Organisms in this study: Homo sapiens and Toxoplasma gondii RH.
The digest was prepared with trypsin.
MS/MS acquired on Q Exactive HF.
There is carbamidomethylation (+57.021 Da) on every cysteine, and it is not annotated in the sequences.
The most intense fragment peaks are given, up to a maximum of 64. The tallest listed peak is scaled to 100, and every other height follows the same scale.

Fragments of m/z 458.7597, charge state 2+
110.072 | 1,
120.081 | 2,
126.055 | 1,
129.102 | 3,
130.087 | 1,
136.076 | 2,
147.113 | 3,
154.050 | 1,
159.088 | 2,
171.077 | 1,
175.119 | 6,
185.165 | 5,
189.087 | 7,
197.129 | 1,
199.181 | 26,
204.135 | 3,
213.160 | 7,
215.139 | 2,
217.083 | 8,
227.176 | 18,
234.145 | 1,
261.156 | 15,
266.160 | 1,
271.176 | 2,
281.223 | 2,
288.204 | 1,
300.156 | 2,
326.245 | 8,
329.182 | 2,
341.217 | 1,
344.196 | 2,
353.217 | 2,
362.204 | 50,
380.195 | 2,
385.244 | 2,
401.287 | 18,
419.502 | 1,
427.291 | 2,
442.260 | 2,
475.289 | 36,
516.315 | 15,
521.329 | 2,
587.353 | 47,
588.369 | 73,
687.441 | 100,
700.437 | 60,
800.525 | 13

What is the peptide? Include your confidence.
SEIADLLR
Certainty: confident

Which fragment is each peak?
m/z 175.119: y1
m/z 288.204: y2
m/z 401.287: y3
m/z 516.315: y4
m/z 587.353: y5
m/z 700.437: y6
m/z 217.083: b2
m/z 271.176: y2-17
m/z 189.087: a2
m/z 300.156: internal IAD

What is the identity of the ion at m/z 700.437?
The signal at m/z 700.437 is annotated y6: the last 6 residues (IADLLR), charge 1+.